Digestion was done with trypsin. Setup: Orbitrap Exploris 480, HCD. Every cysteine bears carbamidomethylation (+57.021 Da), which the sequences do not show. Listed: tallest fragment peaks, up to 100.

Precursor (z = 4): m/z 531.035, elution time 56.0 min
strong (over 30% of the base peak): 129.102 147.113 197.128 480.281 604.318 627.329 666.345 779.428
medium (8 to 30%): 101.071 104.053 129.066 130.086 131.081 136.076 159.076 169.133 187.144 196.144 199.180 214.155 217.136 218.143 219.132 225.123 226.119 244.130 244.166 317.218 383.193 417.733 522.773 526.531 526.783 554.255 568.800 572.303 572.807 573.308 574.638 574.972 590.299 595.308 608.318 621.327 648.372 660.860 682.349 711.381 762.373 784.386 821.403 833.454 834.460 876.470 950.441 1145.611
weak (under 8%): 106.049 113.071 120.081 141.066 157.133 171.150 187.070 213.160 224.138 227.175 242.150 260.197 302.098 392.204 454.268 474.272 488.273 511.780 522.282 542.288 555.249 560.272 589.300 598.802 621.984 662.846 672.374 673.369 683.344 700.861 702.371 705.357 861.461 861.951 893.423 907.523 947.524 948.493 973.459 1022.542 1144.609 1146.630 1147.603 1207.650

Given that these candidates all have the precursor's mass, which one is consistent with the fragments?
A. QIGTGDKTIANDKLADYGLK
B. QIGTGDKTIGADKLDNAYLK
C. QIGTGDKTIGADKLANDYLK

Candidate A: QIGTGDKTIANDKLADYGLK. Ion types: b and y; matched: 20 for A, 11 for B and 11 for C.

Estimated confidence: 0.99
What each peak is: 129.102 is y1-H2O, 666.345 is y6, 779.428 is y7, 627.329 is y18^3, 147.113 is y1, 480.281 is y4, 604.318 is y11^2, 526.783 is parent-NH3^4, 214.155 is a2, 130.086 is y1-NH3, 526.531 is parent-H2O^4, 711.381 is y13^2, 660.860 is y12^2, 131.081 is internal GT-CO, 595.308 is y5, 159.076 is internal GT, 554.255 is b6-H2O, 101.071 is a1, 225.123 is b2-NH3, 136.076 is Y immonium, 574.972 is y16^3 isotope, 784.386 is b8-NH3, 383.193 is b4-NH3, 568.800 is y10^2, 317.218 is y3, 608.318 is y17^3, 244.130 is internal DK, 682.349 is b7-H2O, 574.638 is y16^3, 454.268 is y8^2, 224.138 is b2-H2O, 141.066 is internal GT-H2O, 598.802 is b12-H2O^2, 907.523 is y8, 260.197 is y2, 861.461 is y16^2, 511.780 is y9^2, 1022.542 is y9, 242.150 is b2, 187.070 is internal AD, 662.846 is b13-H2O^2, 392.204 is b8-H2O^2